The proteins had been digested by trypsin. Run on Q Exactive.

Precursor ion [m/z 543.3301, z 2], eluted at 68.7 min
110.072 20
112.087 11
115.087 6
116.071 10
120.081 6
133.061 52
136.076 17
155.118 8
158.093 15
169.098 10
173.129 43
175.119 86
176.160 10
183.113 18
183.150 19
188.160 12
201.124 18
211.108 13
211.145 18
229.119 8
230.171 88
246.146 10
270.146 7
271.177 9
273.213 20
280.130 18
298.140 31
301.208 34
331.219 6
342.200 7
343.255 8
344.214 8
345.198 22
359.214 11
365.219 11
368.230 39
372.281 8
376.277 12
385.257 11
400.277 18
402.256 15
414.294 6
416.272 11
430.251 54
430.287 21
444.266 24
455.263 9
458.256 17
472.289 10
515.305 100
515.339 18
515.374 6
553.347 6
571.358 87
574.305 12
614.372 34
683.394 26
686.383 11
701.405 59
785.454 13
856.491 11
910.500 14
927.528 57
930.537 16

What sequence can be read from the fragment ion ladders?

A precursor at m/z 543.3301 with charge 2+ means a neutral mass of 1084.646 Da.

y series (read from the C-terminus; start 19.018, water plus a proton):
y1 175.119: +156.101 = R
y3 385.257: +210.138 = tentatively L/I + P, order unknown
y4 472.289: +87.032 = S
y5 571.358: +99.069 = V
y6 686.383: +115.025 = D
y7 785.454: +99.071 = V
From the final y ion to the whole peptide (MH+): 300.20 = A with the terminal +229.16

Starting from a proton (1.007), the b series reads from the N-terminus:
b1 301.208: +300.201 = A with the terminal +229.16
b2 400.277: +99.069 = V
b3 515.305: +115.028 = D
b4 614.372: +99.067 = V
b5 701.405: +87.033 = S
Mass difference, last b ion to MH+ minus H2O: 366.24 = a gap, not read here

From these steps alone: [+229.1629]-AVDVS[gap 210.138]R.

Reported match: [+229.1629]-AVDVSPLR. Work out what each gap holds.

210.138 = PL (calculated 210.137)
The whole peptide comes to 1084.644 Da, against 1084.646 measured.

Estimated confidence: very strong
Assignments: y1 +R (175.119) | y3 +PL (385.257) | y4 +S (472.289) | y5 +V (571.358) | y6 +D (686.383) | y7 +V (785.454) | b1 +[+229.1629]-A (301.208) | b2 +V (400.277) | b3 +D (515.305) | b4 +V (614.372) | b5 +S (701.405) | y1-17 (158.093) | y2-17 (271.177) | y3-17 (368.230) | y4-17 (455.263) | y5-18 (553.347) | b5-18 (683.394) | a1 (273.213) | a2 (372.281) | PL-28 internal (183.150) | PL internal (211.145) | R-17 immonium (112.087) | whole tag (230.171)